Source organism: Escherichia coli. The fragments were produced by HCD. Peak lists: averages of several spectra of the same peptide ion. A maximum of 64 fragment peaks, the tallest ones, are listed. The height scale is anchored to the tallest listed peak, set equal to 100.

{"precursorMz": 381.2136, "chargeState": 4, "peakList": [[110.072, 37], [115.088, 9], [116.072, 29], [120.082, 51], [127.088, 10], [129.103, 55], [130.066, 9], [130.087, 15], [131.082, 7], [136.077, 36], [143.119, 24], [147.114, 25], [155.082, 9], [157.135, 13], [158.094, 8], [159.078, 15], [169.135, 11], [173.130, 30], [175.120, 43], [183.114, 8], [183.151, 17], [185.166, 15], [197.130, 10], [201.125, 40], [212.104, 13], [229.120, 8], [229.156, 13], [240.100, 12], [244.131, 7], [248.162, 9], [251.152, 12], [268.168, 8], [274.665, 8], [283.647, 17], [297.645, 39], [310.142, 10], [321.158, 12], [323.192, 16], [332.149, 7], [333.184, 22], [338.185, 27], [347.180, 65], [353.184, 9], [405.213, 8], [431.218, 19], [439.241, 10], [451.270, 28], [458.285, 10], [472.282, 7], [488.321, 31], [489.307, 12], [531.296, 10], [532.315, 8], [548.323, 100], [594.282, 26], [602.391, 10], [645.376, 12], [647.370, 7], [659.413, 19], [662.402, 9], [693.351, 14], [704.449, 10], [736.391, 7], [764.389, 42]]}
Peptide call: HGHVYVALPPLYR, confident
PTMs: none; Calculated monoisotopic mass: 1520.8252 Da; Explained intensity: 46%; Bond coverage: 10 of 12; Protein: DNA topoisomerase 4 subunit B (parE, P20083); Residues: 516-528; Organism: Escherichia coli; Order not shown by the fragments: H1-H3
Matched peaks: 110.072 H immonium | 136.077 Y immonium | 158.094 y1-NH3+ | 175.120 y1+ | 274.665 y4++ | 297.645 b5++ | 321.158 y2-NH3+ | 323.192 y5++ | 332.149 b3+ | 338.185 y2+ | 347.180 b6++ | 431.218 b4+ | 439.241 b8++ | 451.270 y3+ | 531.296 y4-NH3+ | 548.323 y4+ | 594.282 b5+ | 645.376 y5+ | 693.351 b6+ | 736.391 a7+ | 764.389 b7+